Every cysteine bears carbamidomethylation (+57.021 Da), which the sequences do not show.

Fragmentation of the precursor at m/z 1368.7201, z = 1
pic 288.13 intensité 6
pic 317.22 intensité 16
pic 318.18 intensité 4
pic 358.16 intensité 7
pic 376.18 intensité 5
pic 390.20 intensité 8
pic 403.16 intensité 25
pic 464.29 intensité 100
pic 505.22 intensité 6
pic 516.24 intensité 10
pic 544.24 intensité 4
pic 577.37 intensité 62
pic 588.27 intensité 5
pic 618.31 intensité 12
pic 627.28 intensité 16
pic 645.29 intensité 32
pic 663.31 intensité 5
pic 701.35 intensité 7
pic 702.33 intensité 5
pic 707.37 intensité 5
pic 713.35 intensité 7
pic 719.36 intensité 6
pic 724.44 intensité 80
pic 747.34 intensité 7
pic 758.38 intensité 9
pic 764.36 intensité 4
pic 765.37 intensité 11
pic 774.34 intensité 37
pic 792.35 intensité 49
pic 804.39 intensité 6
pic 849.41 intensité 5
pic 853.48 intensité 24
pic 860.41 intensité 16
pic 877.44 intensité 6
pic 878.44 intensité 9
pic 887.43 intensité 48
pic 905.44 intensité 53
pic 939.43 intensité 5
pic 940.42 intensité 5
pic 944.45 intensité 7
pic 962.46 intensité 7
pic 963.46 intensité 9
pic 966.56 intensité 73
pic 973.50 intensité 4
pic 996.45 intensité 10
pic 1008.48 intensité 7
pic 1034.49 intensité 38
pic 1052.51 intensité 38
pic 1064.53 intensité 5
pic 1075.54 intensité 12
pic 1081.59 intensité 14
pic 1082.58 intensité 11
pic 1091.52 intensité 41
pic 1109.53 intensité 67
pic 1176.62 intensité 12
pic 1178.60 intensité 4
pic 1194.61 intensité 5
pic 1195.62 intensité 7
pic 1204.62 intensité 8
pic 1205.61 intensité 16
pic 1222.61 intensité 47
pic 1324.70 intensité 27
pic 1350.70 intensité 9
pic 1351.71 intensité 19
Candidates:
* TWDLEFLFGIK, 99%
Modifications: none; Theoretical neutral mass: 1367.7125 Da; Precursor mass error: +0.2 ppm; Intensity explained: 75%; Cleavages seen: 9 of 10; Organism: Nematostella vectensis; Observed mass: 1367.713 Da; Stretches of unproven order: T1-W2
Ion assignments: y3 317.22, y4 464.29, y5 577.37, y6 724.44, y7 853.48, y8 966.56, y9 1081.59, b2 288.13, b3 403.16, b4 516.24, b5 645.29, b6 792.35, b7 905.44, b8 1052.51, b9 1109.53, b10 1222.61, b5-H2O 627.28, b6-H2O 774.34, b7-H2O 887.43, b8-H2O 1034.49, b9-H2O 1091.52, a6 764.36, a7 877.44, precursor-H2O 1350.70, internal-LFG 318.18, internal-DLE 358.16, internal-LEF 390.20, internal-WDLE 544.24

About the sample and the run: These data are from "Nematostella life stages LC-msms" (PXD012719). The sample analysed here came from Nematostella vectensis. Protein cleavage by trypsin. The mass spectrometer used for acquisition was Q Exactive. Charge deconvolution was applied to those fragments whose charge was readable.